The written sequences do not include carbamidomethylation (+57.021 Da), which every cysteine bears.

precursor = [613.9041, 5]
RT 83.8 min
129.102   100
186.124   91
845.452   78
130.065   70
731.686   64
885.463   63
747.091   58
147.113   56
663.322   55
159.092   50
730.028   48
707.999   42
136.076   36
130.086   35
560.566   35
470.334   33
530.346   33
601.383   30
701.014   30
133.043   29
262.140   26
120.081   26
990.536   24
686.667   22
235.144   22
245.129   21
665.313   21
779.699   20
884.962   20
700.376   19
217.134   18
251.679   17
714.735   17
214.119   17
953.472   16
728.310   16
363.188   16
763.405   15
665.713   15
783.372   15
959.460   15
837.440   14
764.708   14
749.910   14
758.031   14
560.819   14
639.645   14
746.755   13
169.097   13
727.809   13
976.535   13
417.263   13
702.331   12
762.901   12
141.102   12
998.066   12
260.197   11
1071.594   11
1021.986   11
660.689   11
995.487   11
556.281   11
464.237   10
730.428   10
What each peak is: y1-18 = 129.10; b7 = 845.45; y1 = 147.11; y18^3 = 708.00; y1-17 = 130.09; b4 = 530.35; b5 = 601.38; Imm-C(cam) = 133.04; y2 = 262.14; Imm-F = 120.08; y17^3 = 665.31; b12^2 = 700.38; y12^2+i = 728.31; y3 = 363.19; b13^2 = 749.91; y12^2 = 727.81; b3 = 417.26; y4 = 464.24; b6 = 730.43
Rank 1: FRLIAEDVQGRNVLCNFHGM[Oxidation]DLTTDK (99%)
Formula: C131H209N39O42S2; Mass error: -0.6 ppm; Share of listed intensity explained: 34%; Protein match: Small ribosomal subunit protein eS1 (LOC113498677, A0A7E5W2S7); Protein positions: 87-112; Observed mass: 3064.484 Da

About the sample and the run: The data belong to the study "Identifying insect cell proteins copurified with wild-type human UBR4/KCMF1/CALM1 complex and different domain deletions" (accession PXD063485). In terms of species, the sample is from Trichoplusia ni. The sample: strain: High Five cells; material: purified recombinant human UBR4/KCMF1/CALM1 complex with copurified insect proteins; extract: HisTrap affinity and size-exclusion purification. The protease here was trypsin. Mass spectrometer Orbitrap Exploris 480, fragmentation HCD.